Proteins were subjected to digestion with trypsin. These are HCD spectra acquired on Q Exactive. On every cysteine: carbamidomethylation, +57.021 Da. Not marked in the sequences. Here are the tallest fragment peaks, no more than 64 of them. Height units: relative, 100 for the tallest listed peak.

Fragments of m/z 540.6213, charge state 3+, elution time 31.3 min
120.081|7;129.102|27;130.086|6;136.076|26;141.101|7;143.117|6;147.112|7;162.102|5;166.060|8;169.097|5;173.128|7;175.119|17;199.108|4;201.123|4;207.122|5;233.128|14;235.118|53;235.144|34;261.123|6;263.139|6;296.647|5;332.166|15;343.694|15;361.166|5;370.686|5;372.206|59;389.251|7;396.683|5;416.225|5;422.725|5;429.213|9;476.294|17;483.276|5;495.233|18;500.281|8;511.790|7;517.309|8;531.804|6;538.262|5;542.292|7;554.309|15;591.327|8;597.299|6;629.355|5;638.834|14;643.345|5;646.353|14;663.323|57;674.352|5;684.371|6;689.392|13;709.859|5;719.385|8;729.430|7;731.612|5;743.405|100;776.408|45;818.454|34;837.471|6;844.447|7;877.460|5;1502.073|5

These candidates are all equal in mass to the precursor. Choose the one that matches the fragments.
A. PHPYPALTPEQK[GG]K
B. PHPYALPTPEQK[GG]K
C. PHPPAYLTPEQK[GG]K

A, PHPYPALTPEQK[GG]K.

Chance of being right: 99%
Matched peaks:
147.11 → y1
389.25 → y2
517.31 → y3
646.35 → y4
743.41 → y5
372.21 → y5²⁺
844.45 → y6
422.73 → y6²⁺
235.12 → b2
332.17 → b3
495.23 → b4
296.65 → b5²⁺
663.32 → b6
776.41 → b7
877.46 → b8
129.10 → y1-H2O
130.09 → y1-NH3
500.28 → y3-NH3
554.31 → y9-H2O²⁺
684.37 → y11-H2O²⁺
207.12 → a2
141.10 → internal PA-CO
169.10 → internal PA
199.11 → internal TP
233.13 → internal PY-CO
261.12 → internal PY
429.21 → internal PYPA
542.29 → internal PYPAL
597.30 → internal PEQK[GG]
643.35 → internal PYPALT
136.08 → imm Y